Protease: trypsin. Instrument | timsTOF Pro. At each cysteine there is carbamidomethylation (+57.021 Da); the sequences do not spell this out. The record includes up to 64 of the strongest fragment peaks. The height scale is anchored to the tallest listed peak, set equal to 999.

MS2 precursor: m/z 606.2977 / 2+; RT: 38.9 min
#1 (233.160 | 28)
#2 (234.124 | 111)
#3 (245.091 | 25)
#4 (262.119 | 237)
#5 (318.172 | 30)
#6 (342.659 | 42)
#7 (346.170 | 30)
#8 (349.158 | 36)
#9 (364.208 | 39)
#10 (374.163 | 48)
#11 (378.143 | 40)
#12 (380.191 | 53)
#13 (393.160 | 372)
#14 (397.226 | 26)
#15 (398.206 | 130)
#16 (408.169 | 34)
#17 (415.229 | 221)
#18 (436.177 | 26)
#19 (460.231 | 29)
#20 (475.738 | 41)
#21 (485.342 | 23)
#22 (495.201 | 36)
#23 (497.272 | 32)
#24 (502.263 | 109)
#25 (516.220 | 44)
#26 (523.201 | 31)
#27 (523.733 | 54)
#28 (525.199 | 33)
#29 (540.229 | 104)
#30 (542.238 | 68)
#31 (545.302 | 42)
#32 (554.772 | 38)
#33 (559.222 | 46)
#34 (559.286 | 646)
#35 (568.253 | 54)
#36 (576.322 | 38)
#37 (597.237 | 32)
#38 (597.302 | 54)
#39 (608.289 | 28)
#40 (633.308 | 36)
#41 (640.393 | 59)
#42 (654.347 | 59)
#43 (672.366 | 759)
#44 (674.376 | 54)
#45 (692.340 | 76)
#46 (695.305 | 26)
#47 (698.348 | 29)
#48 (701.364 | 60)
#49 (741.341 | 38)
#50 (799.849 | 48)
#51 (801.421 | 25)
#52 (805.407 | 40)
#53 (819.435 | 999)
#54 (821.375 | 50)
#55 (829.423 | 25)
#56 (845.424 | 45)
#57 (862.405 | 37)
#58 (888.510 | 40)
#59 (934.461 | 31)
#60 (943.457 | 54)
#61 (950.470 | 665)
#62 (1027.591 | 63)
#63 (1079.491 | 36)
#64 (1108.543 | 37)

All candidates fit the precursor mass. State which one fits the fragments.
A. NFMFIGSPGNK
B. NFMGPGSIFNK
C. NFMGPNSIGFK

Answer: A

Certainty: confident
Fragment matches: y3 (318.172), y4 (415.229), y5 (502.263), y6 (559.286), y7 (672.366), y8 (819.435), y9 (950.470), y9²⁺ (475.738), b2 (262.119), b3 (393.160), b4 (540.229), y4-NH3 (398.206), y7-H2O (654.347), y8-H2O (801.421), b2-NH3 (245.091), b4-NH3 (523.201), a2 (234.124), parent-H2O²⁺ (597.302)